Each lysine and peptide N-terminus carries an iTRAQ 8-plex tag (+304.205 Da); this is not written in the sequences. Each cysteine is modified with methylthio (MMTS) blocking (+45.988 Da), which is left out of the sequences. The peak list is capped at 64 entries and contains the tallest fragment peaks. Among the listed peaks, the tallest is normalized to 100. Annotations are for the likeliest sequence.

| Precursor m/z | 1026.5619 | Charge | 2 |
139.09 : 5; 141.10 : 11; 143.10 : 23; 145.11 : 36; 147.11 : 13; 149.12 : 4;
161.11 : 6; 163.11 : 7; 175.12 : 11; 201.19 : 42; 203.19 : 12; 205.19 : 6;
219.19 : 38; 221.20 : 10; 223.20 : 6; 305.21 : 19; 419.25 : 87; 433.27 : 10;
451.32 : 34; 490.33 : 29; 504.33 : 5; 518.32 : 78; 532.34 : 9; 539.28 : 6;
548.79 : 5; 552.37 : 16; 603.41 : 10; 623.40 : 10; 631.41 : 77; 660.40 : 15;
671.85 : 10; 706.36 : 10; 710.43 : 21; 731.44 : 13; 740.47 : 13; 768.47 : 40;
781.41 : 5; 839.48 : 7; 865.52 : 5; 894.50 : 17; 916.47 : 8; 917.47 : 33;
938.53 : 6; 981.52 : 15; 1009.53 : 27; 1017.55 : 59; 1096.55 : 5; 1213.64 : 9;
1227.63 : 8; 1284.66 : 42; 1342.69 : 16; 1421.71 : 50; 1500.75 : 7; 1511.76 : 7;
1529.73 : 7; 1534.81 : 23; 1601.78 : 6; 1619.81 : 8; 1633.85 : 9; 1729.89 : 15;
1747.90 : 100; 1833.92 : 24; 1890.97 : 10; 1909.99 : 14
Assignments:
451.32  y1
552.37  y2
623.40  y3
710.43  y4
839.48  y5
1227.63  y9
1284.66  y10
1421.71  y11
1534.81  y12
1633.85  y13
419.25  b1
518.32  b2
631.41  b3
768.47  b4
1213.64  b9
1342.69  b10
671.85  b10++
1500.75  b12
1601.78  b13
894.50  b6-H2O
1009.53  b7-H2O
548.79  b8-H2O++
706.36  b11-H2O++
490.33  a2
603.41  a3
740.47  a4
1017.55  prec-H2O++
305.21  tag ion
Rank 1: NVIHGSDSVESATK
ID confidence: secure
Calculated monoisotopic mass: 2051.1109 Da; Precursor mass error: -0.8 ppm; Cleavages seen: 10 of 13; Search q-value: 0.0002

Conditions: The study's record names Lupinus albus and Lupinus mutabilis. Experimental condition: material: embryonic axes; time: 96 h in vitro culture; medium: Heller medium. Digested with trypsin. Run on Q Exactive.